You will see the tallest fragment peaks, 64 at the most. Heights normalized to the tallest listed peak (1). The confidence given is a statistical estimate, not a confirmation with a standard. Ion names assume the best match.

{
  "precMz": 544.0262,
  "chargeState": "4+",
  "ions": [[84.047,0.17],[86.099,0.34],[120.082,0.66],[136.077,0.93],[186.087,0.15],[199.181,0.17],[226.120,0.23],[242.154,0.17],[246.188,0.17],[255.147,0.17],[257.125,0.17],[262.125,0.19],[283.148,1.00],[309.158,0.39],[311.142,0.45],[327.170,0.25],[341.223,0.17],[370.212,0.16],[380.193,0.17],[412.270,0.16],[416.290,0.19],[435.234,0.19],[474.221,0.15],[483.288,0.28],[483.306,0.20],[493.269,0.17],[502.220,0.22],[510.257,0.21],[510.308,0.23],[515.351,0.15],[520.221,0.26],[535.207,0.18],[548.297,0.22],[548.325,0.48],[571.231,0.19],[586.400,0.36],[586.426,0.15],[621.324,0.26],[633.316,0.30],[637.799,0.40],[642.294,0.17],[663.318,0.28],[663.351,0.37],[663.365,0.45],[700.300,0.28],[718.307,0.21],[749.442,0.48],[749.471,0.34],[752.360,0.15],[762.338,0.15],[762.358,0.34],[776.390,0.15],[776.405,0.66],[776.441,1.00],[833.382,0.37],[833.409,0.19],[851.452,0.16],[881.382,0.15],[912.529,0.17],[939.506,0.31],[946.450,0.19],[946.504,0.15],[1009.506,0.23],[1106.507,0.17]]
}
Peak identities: {"520.221": "y4", "633.316": "y5", "762.358": "y6", "833.382": "y7", "1106.507": "y9", "637.799": "y11 2+", "483.288": "b5", "502.220": "y4-H2O", "199.181": "a2", "86.099": "L/I immonium"}
Potential peptides:
1. IIANALSSEPAC[Carbamidomethyl]LAEIEEDK (prob. 0.90)
Modifications: carbamidomethylation on C12; Molecular formula: C92H153N23O35S; Calculated monoisotopic mass: 2172.0620 Da; Measured neutral mass: 2172.076 Da

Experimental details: The specimen is from Homo sapiens. The sample: material: induced pluripotent stem cells; strain: 32R1-P32. Enzyme used for proteolysis: trypsin. Mass spectrometer: TripleTOF 5600.